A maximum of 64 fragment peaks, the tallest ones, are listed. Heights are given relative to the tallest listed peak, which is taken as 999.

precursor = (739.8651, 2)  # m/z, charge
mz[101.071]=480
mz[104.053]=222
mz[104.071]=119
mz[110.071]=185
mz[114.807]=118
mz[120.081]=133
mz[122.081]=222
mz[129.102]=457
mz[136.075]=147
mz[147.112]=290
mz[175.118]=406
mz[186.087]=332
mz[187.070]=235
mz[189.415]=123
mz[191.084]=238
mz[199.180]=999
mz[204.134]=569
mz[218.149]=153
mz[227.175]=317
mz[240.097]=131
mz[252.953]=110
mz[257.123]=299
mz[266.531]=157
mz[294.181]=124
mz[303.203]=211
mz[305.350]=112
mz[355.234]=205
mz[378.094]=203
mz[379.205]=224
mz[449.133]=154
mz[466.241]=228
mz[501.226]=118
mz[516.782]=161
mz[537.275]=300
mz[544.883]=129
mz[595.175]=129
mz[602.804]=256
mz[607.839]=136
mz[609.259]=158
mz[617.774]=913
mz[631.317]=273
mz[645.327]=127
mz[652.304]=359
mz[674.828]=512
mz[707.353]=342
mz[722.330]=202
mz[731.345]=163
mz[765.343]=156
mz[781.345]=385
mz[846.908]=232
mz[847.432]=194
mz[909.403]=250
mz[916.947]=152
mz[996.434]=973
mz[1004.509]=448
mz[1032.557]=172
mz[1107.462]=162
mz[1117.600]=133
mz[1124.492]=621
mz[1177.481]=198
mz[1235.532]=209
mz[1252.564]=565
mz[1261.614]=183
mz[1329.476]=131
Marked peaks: 175.118 -> y1, 379.205 -> y3, 466.241 -> y4, 537.275 -> y5, 652.304 -> y6, 781.345 -> y7, 909.403 -> y8, 996.434 -> y9, 1124.492 -> y10, 1252.564 -> y11, 227.175 -> b2, 355.234 -> b3, 1107.462 -> y10-17, 1235.532 -> y11-17, 617.774 -> y11-18^2, 199.180 -> a2, 731.345 -> prec-17^2, 187.070 -> internal-DA, 257.123 -> internal-QQ, 101.071 -> imm Q, 120.081 -> imm F
Possible identities:
1) LIQQSQEDASGFR 99%
Monoisotopic mass: 1477.7161 Da | Intensity explained: 49% | Cleavages seen: 10 of 12 | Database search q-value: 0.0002 | Protein: DNA-directed RNA polymerase III subunit RPC4 (AXG93_2752s1660, A0A176VUV0) | Neutral mass: 1477.716 Da

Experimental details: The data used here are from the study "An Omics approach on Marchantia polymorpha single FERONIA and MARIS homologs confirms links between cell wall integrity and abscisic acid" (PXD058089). Sampled organism(s): Marchantia polymorpha. Conditions of this sample: run type: fraction series; material: thallus with rhizoids; pooled conditions: Tak-1, Tak-2, Mpfer-1, Mpmri-1; extract: strong cation exchange fractionation; fraction: SCX fraction 6. Digestion of the proteins employed trypsin. Fragmentation was carried out by HCD, with Q Exactive Plus as the instrument.